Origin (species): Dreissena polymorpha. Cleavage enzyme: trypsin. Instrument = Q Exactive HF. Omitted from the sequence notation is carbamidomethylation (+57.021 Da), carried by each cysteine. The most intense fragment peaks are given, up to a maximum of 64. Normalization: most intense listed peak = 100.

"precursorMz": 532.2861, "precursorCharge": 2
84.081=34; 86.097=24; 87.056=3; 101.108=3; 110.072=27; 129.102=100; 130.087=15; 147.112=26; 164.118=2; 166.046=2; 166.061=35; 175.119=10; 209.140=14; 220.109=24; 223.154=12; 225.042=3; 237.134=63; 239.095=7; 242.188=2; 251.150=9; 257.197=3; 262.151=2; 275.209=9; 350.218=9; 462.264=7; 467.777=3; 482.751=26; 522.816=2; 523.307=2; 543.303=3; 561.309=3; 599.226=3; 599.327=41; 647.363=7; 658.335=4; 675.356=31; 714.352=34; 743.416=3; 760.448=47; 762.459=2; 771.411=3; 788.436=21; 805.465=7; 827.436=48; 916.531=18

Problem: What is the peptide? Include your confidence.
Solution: VHIDHSLSR
Probability correct: 99%

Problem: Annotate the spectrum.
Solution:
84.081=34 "?"; 86.097=24 "imm(L/I)"; 87.056=3 "?"; 101.108=3 "?"; 110.072=27 "imm(H)"; 129.102=100 "?"; 130.087=15 "?"; 147.112=26 "?"; 164.118=2 "?"; 166.046=2 "?"; 166.061=35 "?"; 175.119=10 "y1"; 209.140=14 "a2"; 220.109=24 "?"; 223.154=12 "int. HI-CO"; 225.042=3 "?"; 237.134=63 "b2"; 239.095=7 "?"; 242.188=2 "?"; 251.150=9 "int. HI"; 257.197=3 "?"; 262.151=2 "y2"; 275.209=9 "?"; 350.218=9 "b3"; 462.264=7 "y4"; 467.777=3 "?"; 482.751=26 "y8++"; 522.816=2 "?"; 523.307=2 "?"; 543.303=3 "?"; 561.309=3 "?"; 599.226=3 "?"; 599.327=41 "y5"; 647.363=7 "?"; 658.335=4 "?"; 675.356=31 "?"; 714.352=34 "y6"; 743.416=3 "?"; 760.448=47 "?"; 762.459=2 "?"; 771.411=3 "?"; 788.436=21 "?"; 805.465=7 "?"; 827.436=48 "y7"; 916.531=18 "?"